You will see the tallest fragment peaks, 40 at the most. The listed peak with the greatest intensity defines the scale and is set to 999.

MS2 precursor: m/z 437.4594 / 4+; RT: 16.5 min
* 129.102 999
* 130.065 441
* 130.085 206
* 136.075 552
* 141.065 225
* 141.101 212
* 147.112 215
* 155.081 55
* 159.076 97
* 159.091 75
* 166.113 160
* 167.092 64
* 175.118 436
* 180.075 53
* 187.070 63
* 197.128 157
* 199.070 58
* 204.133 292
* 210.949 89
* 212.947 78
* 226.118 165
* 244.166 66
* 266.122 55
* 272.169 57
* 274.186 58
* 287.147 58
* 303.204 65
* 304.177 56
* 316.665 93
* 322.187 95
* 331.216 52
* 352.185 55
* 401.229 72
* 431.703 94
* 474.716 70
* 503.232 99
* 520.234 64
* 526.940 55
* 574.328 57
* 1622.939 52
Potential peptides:
* ADKIANEGSGGDWDRR [90%]
Formula: C71H111N25O27
Theoretical neutral mass: 1745.8081 Da
Explained intensity: 19%
Backbone bonds with an ion: 6 of 15
Protein's organism: Phaeodactylum tricornutum
Precursor neutral mass: 1745.808 Da
Assignments:
* 129.102 999 = ?
* 130.065 441 = ?
* 130.085 206 = ?
* 136.075 552 = ?
* 141.065 225 = ?
* 141.101 212 = ?
* 147.112 215 = ?
* 155.081 55 = ?
* 159.076 97 = a_2
* 159.091 75 = immonium W
* 166.113 160 = y_2^2
* 167.092 64 = ?
* 175.118 436 = y_1
* 180.075 53 = ?
* 187.070 63 = b_2
* 197.128 157 = ?
* 199.070 58 = ?
* 204.133 292 = ?
* 210.949 89 = ?
* 212.947 78 = ?
* 226.118 165 = ?
* 244.166 66 = ?
* 266.122 55 = ?
* 272.169 57 = ?
* 274.186 58 = ?
* 287.147 58 = ?
* 303.204 65 = ?
* 304.177 56 = ?
* 316.665 93 = y_4^2
* 322.187 95 = ?
* 331.216 52 = y_2
* 352.185 55 = ?
* 401.229 72 = ?
* 431.703 94 = ?
* 474.716 70 = y_8^2
* 503.232 99 = y_9^2
* 520.234 64 = ?
* 526.940 55 = ?
* 574.328 57 = ?
* 1622.939 52 = ?

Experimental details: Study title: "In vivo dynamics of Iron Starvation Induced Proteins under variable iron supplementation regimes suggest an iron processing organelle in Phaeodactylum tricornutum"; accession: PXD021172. The sample was obtained from Phaeodactylum tricornutum. Sample details: material: cells. Proteolysis was carried out with trypsin. The mass spectrometer used for acquisition was Q Exactive Plus.